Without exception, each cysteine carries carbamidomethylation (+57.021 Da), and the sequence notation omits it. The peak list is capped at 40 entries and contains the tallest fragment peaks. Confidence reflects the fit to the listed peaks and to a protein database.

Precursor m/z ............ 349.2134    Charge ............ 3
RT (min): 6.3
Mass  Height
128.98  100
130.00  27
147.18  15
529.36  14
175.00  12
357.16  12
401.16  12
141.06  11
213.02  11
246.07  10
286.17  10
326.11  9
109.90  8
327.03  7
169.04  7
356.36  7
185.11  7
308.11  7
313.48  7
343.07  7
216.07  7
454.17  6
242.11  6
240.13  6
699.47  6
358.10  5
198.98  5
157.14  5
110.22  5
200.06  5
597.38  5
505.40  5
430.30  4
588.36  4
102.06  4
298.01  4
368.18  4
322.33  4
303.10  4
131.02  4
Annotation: y1 +K = 147.18, y2 +V = 246.07, y5 +TGT = 505.40, b2 +KL = 242.11, b7 = 699.47, b8^2 +T = 401.16, y1-18 = 128.98
Top candidate: KLGELTGTVK, probability 0.98
Modified residues: none | Calculated monoisotopic mass: 1044.6179 Da | Precursor error: +0.4 ppm | Protein's organism: Homo sapiens | Precursor neutral mass: 1044.618 Da

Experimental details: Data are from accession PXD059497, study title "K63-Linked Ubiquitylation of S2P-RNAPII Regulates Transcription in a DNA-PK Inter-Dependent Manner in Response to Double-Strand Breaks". The sample analysed here came from Homo sapiens. Sample conditions: strain: U2OS; material: cell lysate immunoprecipitate; treatment: neocarzinostatin; time: 2 h; antibody: S2P-RNAPII; extract: immunoprecipitation, on-bead digestion. Protease for the digest: trypsin. Instrument used: Orbitrap Fusion Lumos. Fragmentation used: HCD. Fragment tolerance: 0.5 m/z.